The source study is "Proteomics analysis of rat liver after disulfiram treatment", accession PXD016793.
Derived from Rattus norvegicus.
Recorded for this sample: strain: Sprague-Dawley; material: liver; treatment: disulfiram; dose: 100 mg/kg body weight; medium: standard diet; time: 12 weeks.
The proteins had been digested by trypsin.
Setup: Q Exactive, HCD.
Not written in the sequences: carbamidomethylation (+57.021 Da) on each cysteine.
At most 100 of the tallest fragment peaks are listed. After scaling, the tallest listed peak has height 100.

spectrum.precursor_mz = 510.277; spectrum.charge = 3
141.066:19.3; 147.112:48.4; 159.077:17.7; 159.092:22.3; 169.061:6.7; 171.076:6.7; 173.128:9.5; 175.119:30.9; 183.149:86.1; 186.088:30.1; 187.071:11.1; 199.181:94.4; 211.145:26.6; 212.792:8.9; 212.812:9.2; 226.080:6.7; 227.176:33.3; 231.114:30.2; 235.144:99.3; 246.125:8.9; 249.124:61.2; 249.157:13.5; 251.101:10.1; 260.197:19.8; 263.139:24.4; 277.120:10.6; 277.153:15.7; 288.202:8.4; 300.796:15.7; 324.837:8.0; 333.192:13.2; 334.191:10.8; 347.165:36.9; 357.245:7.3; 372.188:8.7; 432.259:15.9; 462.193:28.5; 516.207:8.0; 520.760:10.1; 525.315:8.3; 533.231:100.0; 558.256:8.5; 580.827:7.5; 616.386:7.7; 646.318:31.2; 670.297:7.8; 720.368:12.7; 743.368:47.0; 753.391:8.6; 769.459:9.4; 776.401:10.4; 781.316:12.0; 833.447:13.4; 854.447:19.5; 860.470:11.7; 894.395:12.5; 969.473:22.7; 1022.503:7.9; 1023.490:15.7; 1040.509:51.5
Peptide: LLYVADTNNHQIK
Chance of being right: 99%
Modifications: none
Chemical formula: C68H109N19O21
Monoisotopic mass: 1527.8045 Da
Explained intensity: 25%
Cleavages seen: 8 of 12
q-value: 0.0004
From protein: NHL repeat containing 2 (Nhlrc2, A0ABK0M4I3)
Measured neutral mass: 1527.809 Da
Stretches of unproven order: Y3-V4, H10-Q11
Labelled peaks: 199.181 is a2 | 1040.509 is y9 | 147.112 is y1 | 227.176 is b2 | 969.473 is y8 | 260.197 is y2 | 854.447 is y7 | 1023.490 is y9-17 | 520.760 is y9^2 | 753.391 is y6 | 525.315 is y4 | 1022.503 is y9-18